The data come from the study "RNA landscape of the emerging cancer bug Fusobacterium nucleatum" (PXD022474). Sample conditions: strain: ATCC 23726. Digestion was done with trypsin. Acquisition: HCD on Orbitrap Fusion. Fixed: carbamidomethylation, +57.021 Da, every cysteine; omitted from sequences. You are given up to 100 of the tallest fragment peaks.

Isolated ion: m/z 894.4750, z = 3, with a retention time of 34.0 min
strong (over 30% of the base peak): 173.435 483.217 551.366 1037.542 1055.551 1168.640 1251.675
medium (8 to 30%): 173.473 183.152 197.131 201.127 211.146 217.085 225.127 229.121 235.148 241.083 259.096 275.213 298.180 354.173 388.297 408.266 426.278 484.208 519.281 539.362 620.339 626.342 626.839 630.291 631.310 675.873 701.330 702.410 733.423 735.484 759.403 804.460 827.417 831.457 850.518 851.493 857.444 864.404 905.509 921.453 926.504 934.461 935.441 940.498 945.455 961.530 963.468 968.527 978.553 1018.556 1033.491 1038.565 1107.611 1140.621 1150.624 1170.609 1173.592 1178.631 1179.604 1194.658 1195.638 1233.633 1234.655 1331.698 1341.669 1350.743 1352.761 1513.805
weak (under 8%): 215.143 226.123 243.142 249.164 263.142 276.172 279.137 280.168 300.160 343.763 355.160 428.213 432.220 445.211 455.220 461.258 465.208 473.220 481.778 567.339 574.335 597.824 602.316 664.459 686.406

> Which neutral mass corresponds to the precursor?
The expression (m/z − 1.00728) × 3 evaluates to 2680.403 Da.

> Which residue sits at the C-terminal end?
K = lysine.

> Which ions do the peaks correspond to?
275.213 y2 +KK | 388.297 y3 +L | 551.366 y4 +Y | 664.459 y5 +I | 735.484 y6 +A | 850.518 y7 +D | 978.553 y8 +Q | 1107.611 y9 +E | 1194.658 y10 +S | 597.824 y10++ | 1251.675 y11 +G | 626.342 y11++ | 1350.743 y12 +V | 675.873 y12++ | 1513.805 y13 +Y | 857.444 y15++ +SI | 225.127 b2 +(pyro)-QI | 354.173 b3 +E | 483.217 b4 +E | 630.291 b5 +F | 428.213 b7++ +KP | 968.527 b8 +I | 1055.551 b9 +S | 1168.640 b10 +I | 1331.698 b11 +Y | 961.530 y8-NH3 | 1233.633 y11-H2O | 1234.655 y11-NH3 | 905.509 y16-NH3++ | 465.208 b4-H2O | 1037.542 b9-H2O | 519.281 b9-H2O++ | 1150.624 b10-H2O | 197.131 a2 | 455.220 a4 | 183.152 int PI-CO | 201.127 int IS | 211.146 int PI | 217.085 int SE | 235.148 int YV-CO | 241.083 int EE-H2O | 259.096 int EE | 263.142 int YV | 276.172 int FK | 280.168 int PIS-H2O | 298.180 int PIS | 300.160 int DAI | 426.278 int KPIS | 574.335 int PISIY | 626.839 y11++ 13C

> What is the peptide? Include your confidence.
(pyro)-QIEEFKPISIYVGSEQDAIYLKK
Probability: 0.99
Runners-up: -

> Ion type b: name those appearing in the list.
b2, b3, b4, b5, b7, b8, b9, b10 and b11.